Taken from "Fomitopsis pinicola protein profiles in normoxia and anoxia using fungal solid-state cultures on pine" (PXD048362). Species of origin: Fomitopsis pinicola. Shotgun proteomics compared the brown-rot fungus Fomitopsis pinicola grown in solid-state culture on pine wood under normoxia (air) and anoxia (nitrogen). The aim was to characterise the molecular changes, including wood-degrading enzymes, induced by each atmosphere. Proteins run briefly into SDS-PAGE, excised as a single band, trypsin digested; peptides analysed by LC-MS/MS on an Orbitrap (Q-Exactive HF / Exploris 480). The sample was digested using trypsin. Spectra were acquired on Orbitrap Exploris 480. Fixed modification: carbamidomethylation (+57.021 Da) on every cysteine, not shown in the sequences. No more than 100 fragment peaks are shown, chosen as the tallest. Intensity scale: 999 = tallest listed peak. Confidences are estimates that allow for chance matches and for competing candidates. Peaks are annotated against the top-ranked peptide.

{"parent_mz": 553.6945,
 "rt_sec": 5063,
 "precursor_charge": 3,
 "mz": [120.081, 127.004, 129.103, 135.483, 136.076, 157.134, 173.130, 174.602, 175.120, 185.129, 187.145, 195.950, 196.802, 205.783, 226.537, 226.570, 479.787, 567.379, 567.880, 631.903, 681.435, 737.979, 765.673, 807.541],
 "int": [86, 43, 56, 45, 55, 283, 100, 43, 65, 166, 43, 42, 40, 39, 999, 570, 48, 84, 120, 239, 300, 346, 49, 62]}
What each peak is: 175.120 = y1 +R | 807.541 = y7 | 567.379 = y10(2+) +GIR | 631.903 = y11(2+) +E | 681.435 = y12(2+) +V | 737.979 = y13(2+) +L | 185.129 = b2 +AL | 157.134 = a2
Possible identities: {"ALLVEGIRPVLPLIR": "high, 90%"}
Modified residues: none
Formula: C78H139N21O18
Precursor mass error: +0.6 ppm
Cleavages seen: 6 of 14
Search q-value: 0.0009
Residues whose order the peaks leave open: A1-L2, G6-R8, P9-I14